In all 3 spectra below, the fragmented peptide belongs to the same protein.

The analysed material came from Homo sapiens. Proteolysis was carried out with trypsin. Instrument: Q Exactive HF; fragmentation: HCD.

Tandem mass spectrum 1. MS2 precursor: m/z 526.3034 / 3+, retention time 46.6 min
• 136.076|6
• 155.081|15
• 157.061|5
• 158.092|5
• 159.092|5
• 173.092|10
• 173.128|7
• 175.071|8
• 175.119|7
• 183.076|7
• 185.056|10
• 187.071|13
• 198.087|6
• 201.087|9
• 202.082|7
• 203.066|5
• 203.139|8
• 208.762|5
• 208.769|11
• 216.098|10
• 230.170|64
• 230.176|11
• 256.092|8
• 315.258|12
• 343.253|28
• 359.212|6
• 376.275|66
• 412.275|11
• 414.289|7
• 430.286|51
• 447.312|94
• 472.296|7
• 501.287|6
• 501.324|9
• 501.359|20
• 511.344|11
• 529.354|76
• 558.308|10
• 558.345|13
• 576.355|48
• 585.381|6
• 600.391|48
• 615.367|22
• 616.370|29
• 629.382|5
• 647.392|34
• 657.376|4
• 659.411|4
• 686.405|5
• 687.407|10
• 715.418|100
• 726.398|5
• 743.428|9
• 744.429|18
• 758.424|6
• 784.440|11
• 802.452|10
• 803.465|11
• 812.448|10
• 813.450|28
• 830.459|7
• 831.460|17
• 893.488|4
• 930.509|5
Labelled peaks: 173.092 [int. AE-CO], 175.071 [int. DS-CO], 183.076 [int. AE-H2O], 185.056 [int. DS-H2O], 187.071 [int. AD], 198.087 [int. SQ-H2O], 201.087 [int. AE], 203.066 [int. DS], 216.098 [int. SQ], 230.170 [intact tag], 315.258 [a1], 343.253 [b1], 376.275 [y1], 412.275 [b2-H2O], 430.286 [b2], 447.312 [y2], 501.359 [a3], 511.344 [b3-H2O], 529.354 [b3], 558.345 [y3-H2O], 576.355 [y3], 600.391 [b4], 629.382 [y4-H2O], 647.392 [y4], 715.418 [b5], 758.424 [y5-NH3], 784.440 [b6-H2O], 802.452 [b6], 930.509 [b7]
Hits:
* [+229.1629]-LSVADSQAEAK[+229.1629]	99%

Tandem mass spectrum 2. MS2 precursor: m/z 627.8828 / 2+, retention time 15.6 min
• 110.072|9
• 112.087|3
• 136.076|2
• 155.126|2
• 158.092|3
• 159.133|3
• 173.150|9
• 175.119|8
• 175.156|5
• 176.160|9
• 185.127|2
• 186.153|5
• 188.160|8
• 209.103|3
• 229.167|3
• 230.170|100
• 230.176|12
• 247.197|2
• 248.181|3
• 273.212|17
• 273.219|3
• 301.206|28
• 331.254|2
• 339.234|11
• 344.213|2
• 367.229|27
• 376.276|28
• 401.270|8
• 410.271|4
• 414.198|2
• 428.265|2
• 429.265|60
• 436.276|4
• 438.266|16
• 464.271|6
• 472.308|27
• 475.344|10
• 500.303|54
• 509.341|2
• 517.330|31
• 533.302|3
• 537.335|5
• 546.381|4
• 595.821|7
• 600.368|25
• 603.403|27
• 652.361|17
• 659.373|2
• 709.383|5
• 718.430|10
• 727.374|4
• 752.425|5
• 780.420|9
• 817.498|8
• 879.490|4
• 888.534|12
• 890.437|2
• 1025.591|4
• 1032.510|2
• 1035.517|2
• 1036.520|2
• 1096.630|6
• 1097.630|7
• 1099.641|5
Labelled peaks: 110.072 [immonium H], 230.170 [intact tag], 339.234 [a1], 367.229 [b1], 376.276 [y1], 410.271 [a2], 438.266 [b2], 475.344 [y2], 509.341 [a3], 537.335 [b3], 546.381 [y3], 603.403 [y4], 652.361 [b4], 709.383 [b5], 718.430 [y5], 752.425 [a6], 780.420 [b6], 817.498 [y6], 879.490 [b7], 888.534 [y7]
Hits:
* [+229.1629]-HAVDGAVK[+229.1629]	99%

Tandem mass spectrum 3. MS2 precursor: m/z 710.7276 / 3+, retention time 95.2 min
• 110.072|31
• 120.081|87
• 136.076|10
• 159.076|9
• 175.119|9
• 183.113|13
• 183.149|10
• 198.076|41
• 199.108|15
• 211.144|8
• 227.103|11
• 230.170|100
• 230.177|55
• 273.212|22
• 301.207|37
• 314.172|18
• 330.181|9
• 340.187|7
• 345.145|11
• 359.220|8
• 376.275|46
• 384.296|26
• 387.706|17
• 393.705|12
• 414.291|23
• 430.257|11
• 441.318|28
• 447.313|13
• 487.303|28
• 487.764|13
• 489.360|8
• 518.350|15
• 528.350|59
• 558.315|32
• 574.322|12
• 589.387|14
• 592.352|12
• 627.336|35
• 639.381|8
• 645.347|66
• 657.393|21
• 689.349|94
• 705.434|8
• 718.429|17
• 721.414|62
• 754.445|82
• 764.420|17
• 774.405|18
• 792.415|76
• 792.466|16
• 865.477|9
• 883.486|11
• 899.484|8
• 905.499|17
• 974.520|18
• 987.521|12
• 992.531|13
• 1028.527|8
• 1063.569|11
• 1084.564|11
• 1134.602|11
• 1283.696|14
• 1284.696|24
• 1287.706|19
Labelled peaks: 230.170 [intact tag], 273.212 [a1], 301.207 [b1], 340.187 [int. PLE], 376.275 [y1], 414.291 [b2], 447.313 [y2], 487.303 [y7(2+)], 518.350 [y3], 574.322 [b3], 589.387 [y4], 689.349 [b4], 718.429 [y5], 721.414 [y11(2+)], 899.484 [b6], 1028.527 [b7]
Hits:
* [+229.1629]-ALC[+57.0215]DPLEEVREAAAK[+229.1629]	99%

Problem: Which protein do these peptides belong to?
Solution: Stalled ribosome sensor GCN1 (GCN1, Q92616).